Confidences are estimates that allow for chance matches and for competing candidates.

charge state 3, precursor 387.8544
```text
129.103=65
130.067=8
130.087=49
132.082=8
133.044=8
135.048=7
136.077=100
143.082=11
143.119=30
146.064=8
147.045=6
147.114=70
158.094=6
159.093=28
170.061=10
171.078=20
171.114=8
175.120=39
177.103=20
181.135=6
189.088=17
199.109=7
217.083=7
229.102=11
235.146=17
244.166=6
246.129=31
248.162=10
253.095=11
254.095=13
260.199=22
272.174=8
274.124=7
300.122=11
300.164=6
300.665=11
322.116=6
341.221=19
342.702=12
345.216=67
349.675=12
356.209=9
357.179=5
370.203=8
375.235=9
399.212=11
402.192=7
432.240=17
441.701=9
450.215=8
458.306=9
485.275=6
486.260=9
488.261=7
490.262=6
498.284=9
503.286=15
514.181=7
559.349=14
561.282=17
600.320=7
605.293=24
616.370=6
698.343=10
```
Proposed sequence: YVSNHEAWR (0.99)
PTMs: none | Share of listed intensity explained: 25% | Cleavages seen: 5 of 8 | Order not shown by the fragments: Y1-V2, S3-N4, A7-W8
Explained peaks: immonium Y = 136.077, y1-NH3 = 158.094, immonium W = 159.093, y1 = 175.120, a2 = 235.146, y5(2+) = 349.675, y3 = 432.240, y7-NH3(2+) = 441.701, y7(2+) = 450.215, y4 = 561.282, y5 = 698.343

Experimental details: The sample material stems from Bombyx mori. Conditions of this sample: material: whole animal; time: egg, freshly laid (white); stage: egg. Proteins were digested with trypsin. How were the spectra acquired? On Orbitrap Exploris 480, using HCD.